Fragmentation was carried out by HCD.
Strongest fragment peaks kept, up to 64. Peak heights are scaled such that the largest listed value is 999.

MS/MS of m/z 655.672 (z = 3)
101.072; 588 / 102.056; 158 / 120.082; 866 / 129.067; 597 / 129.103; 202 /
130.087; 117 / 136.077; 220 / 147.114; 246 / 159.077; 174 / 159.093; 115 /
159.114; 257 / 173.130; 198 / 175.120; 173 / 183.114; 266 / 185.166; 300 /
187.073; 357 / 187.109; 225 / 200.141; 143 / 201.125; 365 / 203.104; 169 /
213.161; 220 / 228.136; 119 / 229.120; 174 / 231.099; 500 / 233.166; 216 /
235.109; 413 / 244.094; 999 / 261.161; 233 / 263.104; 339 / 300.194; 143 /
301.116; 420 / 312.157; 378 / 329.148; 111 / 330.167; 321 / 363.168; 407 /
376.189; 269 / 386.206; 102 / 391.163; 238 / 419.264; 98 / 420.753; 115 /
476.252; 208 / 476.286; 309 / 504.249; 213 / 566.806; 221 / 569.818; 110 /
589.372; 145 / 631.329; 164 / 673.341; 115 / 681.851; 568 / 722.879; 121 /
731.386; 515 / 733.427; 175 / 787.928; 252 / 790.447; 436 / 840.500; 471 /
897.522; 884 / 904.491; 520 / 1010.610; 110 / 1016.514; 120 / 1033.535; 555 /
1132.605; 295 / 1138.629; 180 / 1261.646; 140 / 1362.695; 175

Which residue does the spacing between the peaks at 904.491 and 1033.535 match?
That is a gap of 129.044, so it matches glutamate (E) (residue mass 129.043).

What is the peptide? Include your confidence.
  GADFLVTEVENGGSLGSKKG, very strong, 99%

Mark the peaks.
101.072 (a2); 102.056 (imm E); 120.082 (imm F); 129.067 (b2); 159.077 (internal AD-CO); 173.130 (internal VT-CO); 183.114 (internal VT-H2O); 185.166 (internal LV-CO); 187.073 (internal AD); 187.109 (y2-NH3); 201.125 (internal VT); 203.104 (internal TE-CO); 213.161 (internal LV); 229.120 (internal EV); 231.099 (internal TE); 233.166 (internal FL-CO); 235.109 (internal DF-CO); 244.094 (b3); 261.161 (internal FL); 263.104 (internal DF); 301.116 (internal ENG); 312.157 (internal VTE-H2O); 330.167 (internal VTE); 363.168 (a4); 376.189 (internal DFL); 391.163 (b4); 419.264 (y4); 476.252 (a5); 476.286 (y5); 504.249 (b5); 566.806 (y12++); 589.372 (y6); 631.329 (y13++); 673.341 (y14-NH3++); 681.851 (y14++); 722.879 (y15-NH3++); 731.386 (y15++); 733.427 (y8); 787.928 (y16++); 790.447 (y9); 904.491 (y10); 1016.514 (y11-NH3); 1033.535 (y11); 1132.605 (y12); 1261.646 (y13); 1362.695 (y14)

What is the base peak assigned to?
m/z 244.094 corresponds to b3, i.e. the first 3 residues (GAD), charge 1+.

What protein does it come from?
Pyruvate kinase PKM (PKM, P14618), residues 189 to 208.